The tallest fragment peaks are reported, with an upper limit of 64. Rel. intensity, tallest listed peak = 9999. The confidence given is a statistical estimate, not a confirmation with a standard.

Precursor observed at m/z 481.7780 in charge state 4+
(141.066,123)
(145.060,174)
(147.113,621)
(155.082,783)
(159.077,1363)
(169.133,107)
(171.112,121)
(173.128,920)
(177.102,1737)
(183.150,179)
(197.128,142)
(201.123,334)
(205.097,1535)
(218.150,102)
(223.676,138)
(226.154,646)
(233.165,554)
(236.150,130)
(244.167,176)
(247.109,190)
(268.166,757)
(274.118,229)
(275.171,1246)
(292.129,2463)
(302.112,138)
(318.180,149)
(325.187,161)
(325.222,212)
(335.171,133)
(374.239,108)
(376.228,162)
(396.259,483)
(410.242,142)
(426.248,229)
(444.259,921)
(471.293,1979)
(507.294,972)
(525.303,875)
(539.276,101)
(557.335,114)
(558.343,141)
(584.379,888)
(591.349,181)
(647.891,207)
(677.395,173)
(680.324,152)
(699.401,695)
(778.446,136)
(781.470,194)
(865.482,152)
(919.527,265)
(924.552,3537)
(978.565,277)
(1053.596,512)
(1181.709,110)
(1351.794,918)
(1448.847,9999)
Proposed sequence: ASGFLPGIKEPKDLPVGAK
Estimated confidence: secure
Modified residues: none | Mass error: -0.0 ppm | Intensity explained: 83% | Backbone bonds with an ion: 15 of 18 | Stretches of unproven order: A1-S2, G3-F4, P11-K12
Marked peaks:
y1: 147.113
y2: 218.150
y3: 275.171
y4: 374.239
y5: 471.293
y5^2+: 236.150
y6: 584.379
y7: 699.401
y9: 924.552
y10: 1053.596
y11^2+: 591.349
y12^2+: 647.891
y13: 1351.794
y14: 1448.847
y15^2+: 781.470
b2: 159.077
y2-NH3: 201.123
b2-H2O: 141.066
SG internal: 145.060
PG internal: 155.082
PV-CO internal: 169.133
GI internal: 171.112
GF-CO internal: 177.102
PV internal: 197.128
GF internal: 205.097
PK internal: 226.154
LPG internal: 268.166
SGF-H2O internal: 274.118
SGF internal: 292.129
GFL internal: 318.180
PVGA internal: 325.187
PGIK internal: 396.259
PGIKE internal: 525.303

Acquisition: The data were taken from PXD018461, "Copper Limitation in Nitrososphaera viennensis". The sample derives from Nitrososphaera viennensis EN76. Protease: trypsin. The mass spectrometer used for acquisition was Q Exactive Plus. Fragment peaks have been charge-reduced to 1+ wherever their charge could be determined.